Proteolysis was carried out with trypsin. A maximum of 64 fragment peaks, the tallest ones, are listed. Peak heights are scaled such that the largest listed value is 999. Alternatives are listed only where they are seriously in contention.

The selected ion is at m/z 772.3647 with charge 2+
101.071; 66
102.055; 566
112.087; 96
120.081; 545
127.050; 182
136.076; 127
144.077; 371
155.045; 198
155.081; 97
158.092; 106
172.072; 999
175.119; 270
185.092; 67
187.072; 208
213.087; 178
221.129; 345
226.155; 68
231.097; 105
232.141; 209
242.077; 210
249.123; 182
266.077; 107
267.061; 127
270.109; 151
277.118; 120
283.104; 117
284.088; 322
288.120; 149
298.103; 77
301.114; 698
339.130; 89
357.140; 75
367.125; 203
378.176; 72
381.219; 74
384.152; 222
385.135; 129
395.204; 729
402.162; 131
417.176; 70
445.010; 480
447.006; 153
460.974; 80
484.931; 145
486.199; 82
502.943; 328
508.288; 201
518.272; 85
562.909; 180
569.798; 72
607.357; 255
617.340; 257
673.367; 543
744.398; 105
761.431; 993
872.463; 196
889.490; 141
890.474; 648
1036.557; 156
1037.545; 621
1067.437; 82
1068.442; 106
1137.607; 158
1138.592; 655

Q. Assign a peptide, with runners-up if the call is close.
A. NGEAFQLM(+15.99)ELYGR - confident

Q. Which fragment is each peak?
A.
172.072,b2
395.204,y3
301.114,b3
102.055,immonium E
120.081,immonium F
144.077,a2
284.088,b3-NH3
175.119,y1
232.141,y2
508.288,y4
155.045,b2-NH3
136.076,immonium Y
283.104,b3-H2O
158.092,y1-NH3
112.087,immonium R-NH3
378.176,y3-NH3
101.071,immonium Q

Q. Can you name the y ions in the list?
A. y1, y2, y3 and y4.

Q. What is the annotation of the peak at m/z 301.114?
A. At m/z 301.114: b3, corresponding to the first 3 residues (NGE), charge 1+.